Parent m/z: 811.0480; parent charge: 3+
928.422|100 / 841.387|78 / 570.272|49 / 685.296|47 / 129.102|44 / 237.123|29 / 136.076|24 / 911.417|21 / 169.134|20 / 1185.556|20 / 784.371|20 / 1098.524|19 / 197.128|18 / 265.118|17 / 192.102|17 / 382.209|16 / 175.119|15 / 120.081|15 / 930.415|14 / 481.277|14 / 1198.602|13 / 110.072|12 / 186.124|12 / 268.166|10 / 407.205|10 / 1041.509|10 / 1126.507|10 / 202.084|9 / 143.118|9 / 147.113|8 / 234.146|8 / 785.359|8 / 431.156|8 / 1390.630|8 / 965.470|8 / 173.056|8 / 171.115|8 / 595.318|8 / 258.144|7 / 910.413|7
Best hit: YTPGLNVNSNDASGLSGVDYTMR
Assignment confidence: very strong
Molecular formula: C102H159N29O38S
Monoisotopic mass: 2430.1122 Da
Explained intensity: 70%
Bond coverage: 11 of 22
Observed mass: 2430.122 Da
What each peak is: 136.076 [immonium Y]; 143.118 [int(GL-CO)]; 171.115 [int(GL)]; 175.119 [y1]; 202.084 [int(NS)]; 237.123 [a2]; 258.144 [int(SGL)]; 265.118 [b2]; 268.166 [int(PGL)]; 382.209 [int(PGLN)]; 407.205 [y3]; 431.156 [int(NSND)]; 481.277 [int(PGLNV)]; 570.272 [y4]; 595.318 [int(PGLNVN)]; 685.296 [y5]; 784.371 [y6]; 841.387 [y7]; 910.413 [y8-H2O]; 928.422 [y8]; 1041.509 [y9]; 1098.524 [y10]; 1185.556 [y11]; 1390.630 [b14]

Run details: Peptides were generated by digestion with trypsin. How were the spectra acquired? On Q Exactive, using HCD.